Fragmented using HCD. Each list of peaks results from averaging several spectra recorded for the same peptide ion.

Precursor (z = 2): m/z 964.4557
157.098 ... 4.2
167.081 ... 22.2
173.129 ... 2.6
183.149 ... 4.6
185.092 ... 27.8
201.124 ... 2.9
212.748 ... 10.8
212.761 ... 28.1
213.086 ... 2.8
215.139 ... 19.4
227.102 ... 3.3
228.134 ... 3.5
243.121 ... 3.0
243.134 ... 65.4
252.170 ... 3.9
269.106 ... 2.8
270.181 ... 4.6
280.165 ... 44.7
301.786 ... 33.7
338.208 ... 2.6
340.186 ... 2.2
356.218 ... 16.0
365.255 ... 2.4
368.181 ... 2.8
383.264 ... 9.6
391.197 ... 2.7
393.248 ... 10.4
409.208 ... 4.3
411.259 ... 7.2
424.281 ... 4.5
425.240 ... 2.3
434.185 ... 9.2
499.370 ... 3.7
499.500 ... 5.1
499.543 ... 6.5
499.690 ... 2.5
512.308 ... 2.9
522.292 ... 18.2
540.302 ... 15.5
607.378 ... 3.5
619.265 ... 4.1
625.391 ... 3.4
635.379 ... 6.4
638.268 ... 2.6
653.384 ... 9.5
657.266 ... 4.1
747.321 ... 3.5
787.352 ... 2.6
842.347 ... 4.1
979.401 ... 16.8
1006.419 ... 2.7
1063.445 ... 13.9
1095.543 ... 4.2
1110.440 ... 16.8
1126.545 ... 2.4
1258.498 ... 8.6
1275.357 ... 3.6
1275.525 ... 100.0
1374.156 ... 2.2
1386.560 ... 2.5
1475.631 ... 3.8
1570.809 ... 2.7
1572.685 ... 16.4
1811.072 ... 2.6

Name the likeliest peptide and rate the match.
IELPSIPDGC[+57.0215]VQNAHMF
P(correct): 99%

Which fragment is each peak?
int. PS-CO 157.098
int. PS-H2O 167.081
int. SI-CO 173.129
int. PS 185.092
int. SI 201.124
int. PD 213.086
a2+ 215.139
int. VQ 228.134
b2+ 243.134
int. HM 269.106
b3-H2O+ 338.208
int. ELP 340.186
b3+ 356.218
int. LPSI 411.259
y3+ 434.185
a5+ 512.308
b5-H2O+ 522.292
b5+ 540.302
y5+ 619.265
a6+ 625.391
b6-H2O+ 635.379
y11++ 638.268
b6+ 653.384
int. PDGC[+57.0215]VQ 657.266
y6+ 747.321
y8+ 1006.419
y9+ 1063.445
y11-NH3+ 1258.498
y11+ 1275.525
y13+ 1475.631
y14+ 1572.685

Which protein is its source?
dTDP-4-amino-4,6-dideoxygalactose transaminase (wecE, P27833), residues 277 to 293.